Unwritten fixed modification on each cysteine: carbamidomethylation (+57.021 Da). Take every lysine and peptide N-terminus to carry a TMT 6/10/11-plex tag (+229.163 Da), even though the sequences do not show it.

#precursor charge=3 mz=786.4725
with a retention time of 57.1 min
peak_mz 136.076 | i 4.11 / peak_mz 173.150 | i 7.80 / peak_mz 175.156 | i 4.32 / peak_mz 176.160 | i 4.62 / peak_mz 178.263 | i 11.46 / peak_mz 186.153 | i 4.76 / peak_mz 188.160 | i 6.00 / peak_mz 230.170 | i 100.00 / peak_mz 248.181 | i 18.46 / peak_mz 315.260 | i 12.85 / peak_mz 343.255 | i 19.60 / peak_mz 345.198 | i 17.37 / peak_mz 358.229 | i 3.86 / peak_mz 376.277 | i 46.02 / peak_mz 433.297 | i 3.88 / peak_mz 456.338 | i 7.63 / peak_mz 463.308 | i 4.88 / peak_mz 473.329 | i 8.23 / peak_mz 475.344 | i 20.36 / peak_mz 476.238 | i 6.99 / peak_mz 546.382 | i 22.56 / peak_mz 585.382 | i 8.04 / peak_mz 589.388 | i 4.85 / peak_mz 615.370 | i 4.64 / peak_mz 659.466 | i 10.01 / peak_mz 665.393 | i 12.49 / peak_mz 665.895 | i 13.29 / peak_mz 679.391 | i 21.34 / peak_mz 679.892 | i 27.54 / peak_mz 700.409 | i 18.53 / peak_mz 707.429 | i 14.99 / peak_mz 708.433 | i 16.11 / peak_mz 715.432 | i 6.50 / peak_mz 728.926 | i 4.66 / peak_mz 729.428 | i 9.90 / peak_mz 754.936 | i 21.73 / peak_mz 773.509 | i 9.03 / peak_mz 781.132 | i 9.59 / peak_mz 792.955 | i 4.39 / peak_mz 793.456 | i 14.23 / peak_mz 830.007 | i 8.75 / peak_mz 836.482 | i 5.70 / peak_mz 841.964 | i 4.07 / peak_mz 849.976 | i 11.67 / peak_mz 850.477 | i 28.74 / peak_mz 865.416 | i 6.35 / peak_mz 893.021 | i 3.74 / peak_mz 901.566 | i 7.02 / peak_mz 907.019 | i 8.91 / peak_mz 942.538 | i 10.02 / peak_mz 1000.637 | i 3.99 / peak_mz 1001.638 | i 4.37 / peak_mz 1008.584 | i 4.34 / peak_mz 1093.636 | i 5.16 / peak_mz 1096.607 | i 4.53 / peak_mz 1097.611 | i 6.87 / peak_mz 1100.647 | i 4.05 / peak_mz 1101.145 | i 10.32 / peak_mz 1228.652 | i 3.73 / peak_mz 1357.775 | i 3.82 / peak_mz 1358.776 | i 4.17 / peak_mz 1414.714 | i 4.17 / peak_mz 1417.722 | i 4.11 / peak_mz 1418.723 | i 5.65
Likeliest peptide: LLEDKNGEVQNLAVK
Reliability: confident, 99%
Also possible: -
Modifications: only the fixed ones
Order not shown by the fragments: K5-E8
Peak annotations: {"376.277": "y1", "475.344": "y2", "546.382": "y3", "659.466": "y4", "773.509": "y5", "901.566": "y6", "1000.637": "y7", "343.255": "b1", "456.338": "b2", "585.382": "b3", "700.409": "b4", "1357.775": "b8", "679.391": "b8^2", "728.926": "b9^2", "792.955": "b10^2", "849.976": "b11^2", "942.538": "y13-H2O^2", "315.260": "a1", "230.170": "cleaved tag", "679.892": "b8^2 13C", "1001.638": "y7 13C", "1358.776": "b8 13C"}

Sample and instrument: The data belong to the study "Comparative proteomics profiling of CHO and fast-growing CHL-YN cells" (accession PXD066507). Source species: Cricetulus griseus. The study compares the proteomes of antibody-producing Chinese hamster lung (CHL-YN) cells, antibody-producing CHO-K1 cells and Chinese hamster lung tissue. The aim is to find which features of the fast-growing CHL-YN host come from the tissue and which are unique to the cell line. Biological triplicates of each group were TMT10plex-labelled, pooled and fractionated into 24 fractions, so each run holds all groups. The sample: tmt channels: CHO-K1-IgG cells, CHL-YN-IgG cells, lung tissue (triplicates); fraction: 12. Peptides were generated by digestion with trypsin. The peptide ions were fragmented by HCD; the mass spectrometer was Orbitrap Fusion Lumos.